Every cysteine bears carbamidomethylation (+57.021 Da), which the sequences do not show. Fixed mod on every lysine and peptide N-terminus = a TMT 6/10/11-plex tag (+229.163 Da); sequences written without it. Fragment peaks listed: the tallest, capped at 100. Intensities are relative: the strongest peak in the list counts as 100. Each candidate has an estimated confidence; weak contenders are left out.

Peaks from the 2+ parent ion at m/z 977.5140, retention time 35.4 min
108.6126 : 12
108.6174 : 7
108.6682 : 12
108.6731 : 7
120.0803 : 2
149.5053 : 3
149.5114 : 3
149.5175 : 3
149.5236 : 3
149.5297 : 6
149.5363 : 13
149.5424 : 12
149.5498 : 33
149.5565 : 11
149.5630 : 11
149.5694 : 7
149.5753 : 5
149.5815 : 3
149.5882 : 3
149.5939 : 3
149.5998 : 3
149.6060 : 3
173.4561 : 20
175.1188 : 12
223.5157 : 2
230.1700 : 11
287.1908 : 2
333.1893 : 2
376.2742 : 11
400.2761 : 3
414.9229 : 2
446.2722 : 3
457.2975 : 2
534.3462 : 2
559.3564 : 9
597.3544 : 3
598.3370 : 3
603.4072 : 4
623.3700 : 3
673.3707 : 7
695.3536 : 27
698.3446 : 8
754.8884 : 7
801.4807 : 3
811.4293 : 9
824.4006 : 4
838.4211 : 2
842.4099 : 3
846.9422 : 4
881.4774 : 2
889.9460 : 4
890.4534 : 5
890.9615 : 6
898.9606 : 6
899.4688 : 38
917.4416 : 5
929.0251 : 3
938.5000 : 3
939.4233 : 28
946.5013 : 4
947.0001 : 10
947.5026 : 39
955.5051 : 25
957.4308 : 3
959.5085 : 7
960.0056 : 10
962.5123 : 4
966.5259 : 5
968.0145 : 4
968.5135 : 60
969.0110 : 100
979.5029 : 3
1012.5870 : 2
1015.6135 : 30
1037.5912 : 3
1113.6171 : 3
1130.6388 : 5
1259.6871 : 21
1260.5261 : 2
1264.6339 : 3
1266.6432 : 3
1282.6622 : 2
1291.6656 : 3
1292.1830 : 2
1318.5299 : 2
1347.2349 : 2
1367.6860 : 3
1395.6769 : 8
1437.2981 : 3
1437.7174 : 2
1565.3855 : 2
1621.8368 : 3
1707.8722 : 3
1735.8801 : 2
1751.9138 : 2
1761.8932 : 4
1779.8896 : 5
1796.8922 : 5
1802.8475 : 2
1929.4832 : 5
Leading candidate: GLGTDEDTLIEILASR, carrying a sodium ion in place of a proton (+21.982 Da) at an undetermined site
P(correct): 90%
Protein match: Annexin A1 (ANXA1, P04083)
Residues: 129-144
Species: Homo sapiens
Precursor neutral mass: 1953.013 Da
Annotated peaks: 969.0110 (prec-NH3++) | 968.5135 (prec-H2O++) | 1015.6135 (y9+) | 939.4233 (b7+) | 695.3536 (b5+) | 1259.6871 (y11+) | 175.1188 (y1+) | 230.1700 (whole tag) | 559.3564 (y5+) | 1395.6769 (b11+) | 1130.6388 (y10+) | 824.4006 (b6+) | 1761.8932 (b15-H2O+) | 446.2722 (y4+) | 801.4807 (y7+) | 1266.6432 (b10+) | 1621.8368 (b13+) | 1367.6860 (a11+) | 400.2761 (b2+) | 1113.6171 (y10-NH3+) | 457.2975 (b3+) | 287.1908 (b1+) | 333.1893 (y3+)

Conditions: The sample was taken from Homo sapiens. Conditions of this sample: material: sperm from semen; clinical group: normal. Digestion was done with trypsin. Acquired on Orbitrap Fusion with HCD.